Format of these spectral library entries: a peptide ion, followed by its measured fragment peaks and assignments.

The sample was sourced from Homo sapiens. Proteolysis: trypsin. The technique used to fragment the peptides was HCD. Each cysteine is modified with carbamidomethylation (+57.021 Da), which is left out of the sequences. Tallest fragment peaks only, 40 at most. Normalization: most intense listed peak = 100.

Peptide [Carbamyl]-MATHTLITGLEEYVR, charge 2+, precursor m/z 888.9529
104.053 : 4.6 [imm. M]
110.071 : 100.0 [imm. H]
136.076 : 7.0 [imm. Y]
147.058 : 6.3 [a1]
175.054 : 16.8 [b1]
175.119 : 22.9 [y1]
193.108 : 5.3
195.088 : 6.9
203.085 : 3.7
211.119 : 10.5 [int. TH-CO]
221.103 : 5.4 [int. TH-H2O]
239.114 : 26.6 [int. TH]
246.091 : 15.2 [b2]
290.161 : 3.7
322.150 : 3.4 [int. THT-H2O]
340.161 : 5.2 [int. THT]
347.138 : 3.6 [b3]
352.198 : 3.7 [int. HTL]
354.147 : 5.5
413.196 : 4.0
437.251 : 8.9 [y3]
456.204 : 4.1 [a4]
466.186 : 5.2 [b4-H2O]
483.189 : 3.7
484.197 : 7.4 [b4]
524.227 : 4.0
566.293 : 7.1 [y4]
567.234 : 8.5 [b5-H2O]
585.245 : 8.3 [b5]
655.321 : 4.1
680.319 : 6.5 [b6-H2O]
695.335 : 4.9 [y5]
865.441 : 15.5 [y7]
872.884 : 4.3
966.489 : 35.5 [y8]
1079.572 : 26.7 [y9]
1192.655 : 29.5 [y10]
1249.681 : 3.5
1293.700 : 25.4 [y11]
1430.759 : 3.7 [y12]
Confidence: 99%

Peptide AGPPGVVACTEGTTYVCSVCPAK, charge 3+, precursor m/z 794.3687
226.118 : 10.1 [b3]
240.134 : 18.1
244.166 : 49.6
315.203 : 56.3 [y3]
329.127 : 8.9 [int. CPA]
355.197 : 8.2
411.186 : 12.1 [y7²⁺]
475.233 : 39.2 [y4]
479.259 : 34.4 [b6]
567.764 : 9.6
574.305 : 11.9 [y5]
576.772 : 11.2
578.330 : 41.9 [b7]
631.800 : 13.7
640.804 : 11.4
649.375 : 14.4 [b8]
661.333 : 33.0 [y6]
664.843 : 21.1
722.333 : 8.2
729.419 : 7.7
740.006 : 12.2
785.357 : 13.1
787.711 : 11.0
809.395 : 11.1 [b9]
821.363 : 100.0 [y7]
919.425 : 8.3
920.431 : 54.5 [y8]
1039.485 : 7.8 [b11]
1069.535 : 38.3
1070.540 : 70.9
1071.547 : 84.8
1083.498 : 40.1 [y9]
1085.481 : 11.3
1184.551 : 16.4 [y10]
1214.510 : 9.1
1262.583 : 8.2
1280.606 : 18.6 [b14-H2O]
1298.612 : 8.9 [b14]
1342.588 : 15.5
1343.568 : 30.1
Confidence: 99%